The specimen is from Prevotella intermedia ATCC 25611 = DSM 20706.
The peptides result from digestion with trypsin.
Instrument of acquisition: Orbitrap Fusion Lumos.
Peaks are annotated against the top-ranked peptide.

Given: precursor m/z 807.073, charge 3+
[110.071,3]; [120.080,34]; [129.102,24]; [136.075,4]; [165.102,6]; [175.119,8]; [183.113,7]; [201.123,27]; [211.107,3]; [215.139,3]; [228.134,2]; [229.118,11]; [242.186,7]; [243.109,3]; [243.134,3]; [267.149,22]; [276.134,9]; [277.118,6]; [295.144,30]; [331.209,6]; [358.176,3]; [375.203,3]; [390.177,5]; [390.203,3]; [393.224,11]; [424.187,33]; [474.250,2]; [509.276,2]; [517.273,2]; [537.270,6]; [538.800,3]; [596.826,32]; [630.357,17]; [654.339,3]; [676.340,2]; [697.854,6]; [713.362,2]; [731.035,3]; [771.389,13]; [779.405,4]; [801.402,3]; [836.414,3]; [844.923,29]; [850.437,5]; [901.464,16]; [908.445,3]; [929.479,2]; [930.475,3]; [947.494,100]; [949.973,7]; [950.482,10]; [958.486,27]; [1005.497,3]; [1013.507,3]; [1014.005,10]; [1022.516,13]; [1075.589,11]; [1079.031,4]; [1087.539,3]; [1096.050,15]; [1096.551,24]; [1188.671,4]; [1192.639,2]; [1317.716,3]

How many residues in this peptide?
A total of 20 residues.

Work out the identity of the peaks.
[(120.080, "imm. F"), (596.826, "y10^2"), (844.923, "y14^2"), (201.123, "a2"), (958.486, "y16^2"), (1096.551, "y18^2 iso1"), (630.357, "y6"), (901.464, "y15^2"), (1096.050, "y18^2"), (1022.516, "y17^2"), (771.389, "y13^2"), (229.118, "b2"), (1014.005, "y17-17^2"), (950.482, "y16-17^2 iso1"), (276.134, "int. FQ"), (175.119, "y1"), (949.973, "y16-17^2"), (697.854, "y12^2"), (331.209, "y3"), (390.177, "int. FQN"), (136.075, "imm. Y"), (358.176, "b3-18"), (243.109, "int. QN"), (211.107, "b2-18"), (801.402, "parent-17^3"), (654.339, "y11^2"), (836.414, "y14-17^2"), (908.445, "y8"), (375.203, "int. VFQ"), (1087.539, "y18-17^2"), (1013.507, "y17-18^2"), (731.035, "y18^3"), (517.273, "y5"), (228.134, "int. NL"), (1192.639, "y10"), (713.362, "b6-18")]

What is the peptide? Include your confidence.
EVFQNLFFSDKRYDLGEVGR (prob. 99%)
Probably co-isolated: FFELKPAATVDAFR, charge 2, m/z 806.43; its peaks: b2 295.144, y3 393.224, b3 424.187, b4 537.270, y7 779.405, y8 850.437, y9 947.494, y10 1075.589, y11 1188.671, y12 1317.716